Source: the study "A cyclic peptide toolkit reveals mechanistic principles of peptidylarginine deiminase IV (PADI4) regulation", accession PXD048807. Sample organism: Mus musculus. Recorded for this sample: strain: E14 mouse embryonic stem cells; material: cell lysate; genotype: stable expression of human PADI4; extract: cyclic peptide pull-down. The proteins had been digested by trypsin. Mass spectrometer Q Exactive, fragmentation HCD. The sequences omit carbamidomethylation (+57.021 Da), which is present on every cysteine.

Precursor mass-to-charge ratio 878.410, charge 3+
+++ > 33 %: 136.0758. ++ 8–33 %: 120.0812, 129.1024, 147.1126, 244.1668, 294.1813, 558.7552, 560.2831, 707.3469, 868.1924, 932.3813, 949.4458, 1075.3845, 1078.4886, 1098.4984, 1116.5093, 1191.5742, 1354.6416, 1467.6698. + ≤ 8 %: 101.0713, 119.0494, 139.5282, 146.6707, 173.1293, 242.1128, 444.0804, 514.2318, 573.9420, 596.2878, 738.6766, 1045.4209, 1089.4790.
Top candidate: EAGSQKDESLAYYIENQFHEFK (0.90)
Monoisotopic mass: 2632.2082 Da
Backbone bonds with an ion: 10 of 21
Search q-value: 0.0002
Source protein: Transferrin receptor protein 1 (Tfrc, Q62351)
Protein positions: 158-179
Order not fixed by the main ion series: E1-S9, L10-A11, N16-Q17, H19-E20
Fragment matches: 101.07 [imm(Q)], 120.08 [imm(F)], 129.10 [y(1)-H2O], 136.08 [imm(Y)], 147.11 [y(1)], 294.18 [y(2)], 514.23 [b(10)-H2O^2+], 558.76 [b(11)^2+], 560.28 [y(4)], 596.29 [y(9)^2+], 707.35 [y(5)], 932.38 [b(9)], 949.45 [y(7)], 1078.49 [y(8)], 1098.50 [b(11)-H2O], 1116.51 [b(11)], 1191.57 [y(9)], 1354.64 [y(10)]